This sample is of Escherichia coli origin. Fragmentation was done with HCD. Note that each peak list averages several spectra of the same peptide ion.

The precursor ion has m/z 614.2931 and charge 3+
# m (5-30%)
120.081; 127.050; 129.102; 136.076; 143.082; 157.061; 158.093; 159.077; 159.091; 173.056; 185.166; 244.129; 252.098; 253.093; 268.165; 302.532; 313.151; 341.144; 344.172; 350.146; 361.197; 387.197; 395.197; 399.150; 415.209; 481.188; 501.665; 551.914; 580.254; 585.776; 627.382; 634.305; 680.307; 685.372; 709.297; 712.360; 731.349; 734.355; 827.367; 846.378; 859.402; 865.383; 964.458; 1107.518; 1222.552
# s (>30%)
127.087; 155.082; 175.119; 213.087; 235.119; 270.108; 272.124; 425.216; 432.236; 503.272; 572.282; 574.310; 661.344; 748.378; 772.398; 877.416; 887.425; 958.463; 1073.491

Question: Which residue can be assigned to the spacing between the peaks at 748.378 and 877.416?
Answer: Here the gap is 129.038, a match for glutamate (E) with its residue mass of 129.043.

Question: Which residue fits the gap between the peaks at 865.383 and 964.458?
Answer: Taking the difference yields 99.075, in agreement with valine (V), residue mass 99.068.

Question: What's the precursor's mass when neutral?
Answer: 1839.857 Da; that is (m/z − 1.00728) times 3.

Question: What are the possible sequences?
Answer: GDVLPHDMVESSAAAWR, probability 0.99

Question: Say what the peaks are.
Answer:
y1: 175.119
y2: 361.197
y3: 432.236
y4: 503.272
y5: 574.310
y6: 661.344
y7: 748.378
y8: 877.416
y10: 1107.518
y11: 1222.552
y12++: 680.307
b2: 173.056
b3: 272.124
b7: 734.355
b8: 865.383
b9: 964.458
y1-NH3: 158.093
y2-NH3: 344.172
y3-NH3: 415.209
y7-NH3: 731.349
y8-H2O: 859.402
y9-H2O: 958.463
a3: 244.129
PHD internal: 350.146
PHDM internal: 481.188
PHDMV internal: 580.254
PHDMVE internal: 709.297
imm. W: 159.091

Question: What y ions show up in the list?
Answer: y1, y2, y3, y4, y5, y6, y7, y8, y10, y11 and y12.

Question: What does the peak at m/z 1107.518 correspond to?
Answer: Identity of m/z 1107.518: y10 - the last 10 residues (MVESSAAAWR), charge 1+.

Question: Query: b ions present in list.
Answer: b2, b3, b7, b8 and b9.